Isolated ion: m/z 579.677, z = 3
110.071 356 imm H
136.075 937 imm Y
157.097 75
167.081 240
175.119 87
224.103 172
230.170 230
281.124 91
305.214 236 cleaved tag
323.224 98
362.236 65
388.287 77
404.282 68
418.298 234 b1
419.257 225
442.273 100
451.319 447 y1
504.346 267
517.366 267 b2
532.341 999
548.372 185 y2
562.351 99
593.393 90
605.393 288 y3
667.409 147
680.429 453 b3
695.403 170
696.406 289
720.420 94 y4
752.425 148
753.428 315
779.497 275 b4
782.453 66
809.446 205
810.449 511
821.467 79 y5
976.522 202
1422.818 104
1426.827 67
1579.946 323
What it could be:
  (tmtpro)-LVYVHTN(deam)GPK(tmtpro)	secure
Chemical formula: C68[13C]14H131N15[15N]4O21
Calculated mass: 1736.0118 Da
Bond coverage: 9 of 9
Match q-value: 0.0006
Stretches of unproven order: none

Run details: Biological source: Mus musculus. Digestion: trypsin. The mass spectrometer was Orbitrap Fusion Lumos.